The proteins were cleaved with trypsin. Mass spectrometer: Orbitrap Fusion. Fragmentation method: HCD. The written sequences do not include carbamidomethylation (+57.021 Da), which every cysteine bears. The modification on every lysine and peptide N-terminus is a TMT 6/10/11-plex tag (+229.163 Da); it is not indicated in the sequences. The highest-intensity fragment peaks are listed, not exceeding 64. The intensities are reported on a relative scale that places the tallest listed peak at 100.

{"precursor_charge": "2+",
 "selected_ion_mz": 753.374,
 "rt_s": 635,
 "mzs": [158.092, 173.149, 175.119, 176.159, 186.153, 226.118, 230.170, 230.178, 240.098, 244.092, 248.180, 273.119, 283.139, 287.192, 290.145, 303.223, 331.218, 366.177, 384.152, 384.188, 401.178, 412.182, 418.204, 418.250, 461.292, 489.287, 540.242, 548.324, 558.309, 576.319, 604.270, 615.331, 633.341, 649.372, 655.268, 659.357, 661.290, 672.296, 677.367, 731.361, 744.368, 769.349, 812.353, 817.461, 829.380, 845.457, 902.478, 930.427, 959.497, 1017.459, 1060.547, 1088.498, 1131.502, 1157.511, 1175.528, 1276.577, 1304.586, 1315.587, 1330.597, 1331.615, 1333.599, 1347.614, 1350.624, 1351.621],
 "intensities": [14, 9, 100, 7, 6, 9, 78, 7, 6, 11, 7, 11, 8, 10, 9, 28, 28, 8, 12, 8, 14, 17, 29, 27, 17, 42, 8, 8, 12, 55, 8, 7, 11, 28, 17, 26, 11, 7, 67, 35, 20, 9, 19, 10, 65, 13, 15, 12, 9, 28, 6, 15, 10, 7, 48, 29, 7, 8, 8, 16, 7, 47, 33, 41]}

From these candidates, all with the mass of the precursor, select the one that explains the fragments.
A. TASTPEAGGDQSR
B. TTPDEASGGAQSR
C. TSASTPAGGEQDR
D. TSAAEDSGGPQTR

Pick C, TSASTPAGGEQDR. Matched b and y ions: 6 for A, 4 for B, 19 for C and 10 for D.

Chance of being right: 99%
Peak annotations: 158.092 (y_1-NH3+) | 175.119 (y_1+) | 226.118 (int PAG) | 230.170 (cleaved tag) | 244.092 (int QD) | 273.119 (y_2-NH3+) | 283.139 (int PAGG) | 290.145 (y_2+) | 303.223 (a_1+) | 331.218 (b_1+) | 401.178 (y_3-NH3+) | 412.182 (int PAGGE) | 418.204 (y_3+) | 418.250 (b_2+) | 461.292 (a_3+) | 489.287 (b_3+) | 540.242 (int PAGGEQ) | 548.324 (a_4+) | 558.309 (b_4-H2O+) | 576.319 (b_4+) | 604.270 (y_5+) | 649.372 (a_5+) | 659.357 (b_5-H2O+) | 661.290 (y_6+) | 677.367 (b_5+) | 744.368 (parent-H2O++) | 812.353 (y_8-NH3+) | 817.461 (a_7+) | 829.380 (y_8+) | 845.457 (b_7+) | 902.478 (b_8+) | 930.427 (y_9+) | 959.497 (b_9+) | 1017.459 (y_10+) | 1088.498 (y_11+) | 1157.511 (y_12-H2O+) | 1175.528 (y_12+) | 1331.615 (b_12+)